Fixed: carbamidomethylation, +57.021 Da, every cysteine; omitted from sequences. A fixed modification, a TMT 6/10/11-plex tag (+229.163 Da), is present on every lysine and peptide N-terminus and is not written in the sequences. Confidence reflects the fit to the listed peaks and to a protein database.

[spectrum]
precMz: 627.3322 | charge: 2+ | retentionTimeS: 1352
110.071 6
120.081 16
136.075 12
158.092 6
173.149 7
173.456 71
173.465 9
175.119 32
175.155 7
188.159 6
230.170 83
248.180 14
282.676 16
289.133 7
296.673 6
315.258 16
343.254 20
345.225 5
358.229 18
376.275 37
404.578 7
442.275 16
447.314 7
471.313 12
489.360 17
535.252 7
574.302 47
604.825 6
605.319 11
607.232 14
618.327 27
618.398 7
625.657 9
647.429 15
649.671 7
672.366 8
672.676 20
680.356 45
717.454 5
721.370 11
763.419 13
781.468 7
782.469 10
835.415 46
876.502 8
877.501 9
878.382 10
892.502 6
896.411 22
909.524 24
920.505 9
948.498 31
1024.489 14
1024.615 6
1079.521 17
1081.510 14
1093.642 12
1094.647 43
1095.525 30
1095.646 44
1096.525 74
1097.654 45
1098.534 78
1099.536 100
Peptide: QTDFNLMR
Confidence: 99%
Calculated mass: 1252.6437 Da; Matched intensity: 28%; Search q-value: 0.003; Source protein: Sperm flagellar protein 2 (SPEF2, Q9C093); Residues: 147-154; Taxon: Homo sapiens; Measured neutral mass: 1252.650 Da; Stretches of unproven order: T2-D3
Identified fragments: 175.12 y1 +R, 680.36 y5, 358.23 b1 +Q, 574.30 b3 +TD, 721.37 b4 +F, 835.42 b5 +N, 948.50 b6 +L, 158.09 y1-NH3, 289.13 y2-NH3, 920.51 a6, 618.33 parent-H2O(2+), 120.08 F immonium, 230.17 whole tag

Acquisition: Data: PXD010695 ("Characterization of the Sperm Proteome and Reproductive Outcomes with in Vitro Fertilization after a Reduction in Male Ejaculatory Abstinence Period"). Species of origin: Homo sapiens. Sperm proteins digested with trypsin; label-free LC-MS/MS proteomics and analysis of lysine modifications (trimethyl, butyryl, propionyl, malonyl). Conditions of this sample: material: sperm from semen; clinical group: normal. The protease here was trypsin. Spectra were recorded on Orbitrap Fusion using HCD fragmentation.